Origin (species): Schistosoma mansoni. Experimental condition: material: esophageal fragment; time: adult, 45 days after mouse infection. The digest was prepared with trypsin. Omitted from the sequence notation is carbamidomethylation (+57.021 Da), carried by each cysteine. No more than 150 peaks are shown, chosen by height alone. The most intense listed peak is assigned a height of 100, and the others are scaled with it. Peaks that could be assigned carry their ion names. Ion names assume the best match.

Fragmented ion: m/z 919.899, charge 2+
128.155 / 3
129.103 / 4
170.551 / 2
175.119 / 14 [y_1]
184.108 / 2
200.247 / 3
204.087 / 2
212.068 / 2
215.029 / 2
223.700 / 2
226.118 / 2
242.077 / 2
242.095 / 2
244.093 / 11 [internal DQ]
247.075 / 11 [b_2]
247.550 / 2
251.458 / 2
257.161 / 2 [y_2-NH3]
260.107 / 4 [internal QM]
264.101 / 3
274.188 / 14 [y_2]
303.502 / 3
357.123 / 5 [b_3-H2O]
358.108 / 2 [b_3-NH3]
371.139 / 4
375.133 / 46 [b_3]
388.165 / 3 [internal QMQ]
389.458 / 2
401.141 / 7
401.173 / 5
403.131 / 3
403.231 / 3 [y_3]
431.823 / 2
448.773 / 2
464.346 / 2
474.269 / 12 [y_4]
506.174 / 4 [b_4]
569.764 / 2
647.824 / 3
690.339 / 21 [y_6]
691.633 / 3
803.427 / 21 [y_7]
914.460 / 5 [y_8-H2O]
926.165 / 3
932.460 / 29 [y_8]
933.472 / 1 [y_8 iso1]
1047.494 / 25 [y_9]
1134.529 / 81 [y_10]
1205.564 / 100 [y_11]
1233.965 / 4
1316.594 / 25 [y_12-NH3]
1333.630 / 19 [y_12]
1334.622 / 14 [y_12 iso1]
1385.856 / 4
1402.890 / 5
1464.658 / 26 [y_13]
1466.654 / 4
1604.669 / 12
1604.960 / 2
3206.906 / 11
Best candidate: MDQMQASDELSEAEVR
Estimated probability: 99%
Modified residues: none; Theoretical neutral mass: 1837.7822 Da; Protein: Vacuolar protein sorting-associated protein 28 homolog (A0A3Q0KH76); Protein positions: 174-189